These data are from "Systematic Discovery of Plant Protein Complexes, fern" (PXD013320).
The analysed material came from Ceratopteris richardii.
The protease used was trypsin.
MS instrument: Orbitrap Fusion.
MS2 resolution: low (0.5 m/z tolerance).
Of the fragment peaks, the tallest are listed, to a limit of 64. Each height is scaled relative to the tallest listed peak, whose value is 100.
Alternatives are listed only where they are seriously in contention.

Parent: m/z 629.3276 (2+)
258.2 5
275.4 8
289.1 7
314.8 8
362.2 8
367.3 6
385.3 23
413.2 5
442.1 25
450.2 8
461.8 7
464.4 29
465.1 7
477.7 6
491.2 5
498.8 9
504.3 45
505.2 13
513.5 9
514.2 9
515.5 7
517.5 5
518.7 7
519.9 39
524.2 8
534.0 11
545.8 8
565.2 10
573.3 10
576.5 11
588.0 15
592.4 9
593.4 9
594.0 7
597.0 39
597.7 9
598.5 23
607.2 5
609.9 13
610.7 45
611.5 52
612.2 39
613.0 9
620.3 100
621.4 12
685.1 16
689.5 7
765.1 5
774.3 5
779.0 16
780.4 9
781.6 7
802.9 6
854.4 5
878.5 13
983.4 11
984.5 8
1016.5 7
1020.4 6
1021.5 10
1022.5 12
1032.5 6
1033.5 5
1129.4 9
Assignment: KPEFAPPSEQK
Posterior probability: 0.99
Other candidates: none found
Modifications: none; Formula: C57H88N14O18; Calculated monoisotopic mass: 1256.6401 Da; Share of listed intensity explained: 21%; Cleavages seen: 7 of 10; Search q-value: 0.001; Neutral mass: 1256.641 Da; Order taken from the database: E3-A5, Q10-K11
Identified fragments:
258.2 5 ?
275.4 8 ?
289.1 7 ?
314.8 8 ?
362.2 8 ?
367.3 6 ?
385.3 23 ?
413.2 5 ?
442.1 25 ?
450.2 8 ?
461.8 7 ?
464.4 29 ?
465.1 7 ?
477.7 6 ?
491.2 5 y4
498.8 9 ?
504.3 45 ?
505.2 13 ?
513.5 9 ?
514.2 9 ?
515.5 7 ?
517.5 5 ?
518.7 7 ?
519.9 39 ?
524.2 8 ?
534.0 11 ?
545.8 8 ?
565.2 10 y10 2+
573.3 10 b5
576.5 11 ?
588.0 15 y5
592.4 9 ?
593.4 9 ?
594.0 7 ?
597.0 39 ?
597.7 9 ?
598.5 23 ?
607.2 5 ?
609.9 13 ?
610.7 45 ?
611.5 52 ?
612.2 39 ?
613.0 9 ?
620.3 100 precursor-H2O 2+
621.4 12 ?
685.1 16 y6
689.5 7 ?
765.1 5 ?
774.3 5 ?
779.0 16 ?
780.4 9 ?
781.6 7 ?
802.9 6 ?
854.4 5 b8
878.5 13 ?
983.4 11 b9
984.5 8 b9 iso1
1016.5 7 ?
1020.4 6 ?
1021.5 10 ?
1022.5 12 ?
1032.5 6 y9
1033.5 5 ?
1129.4 9 y10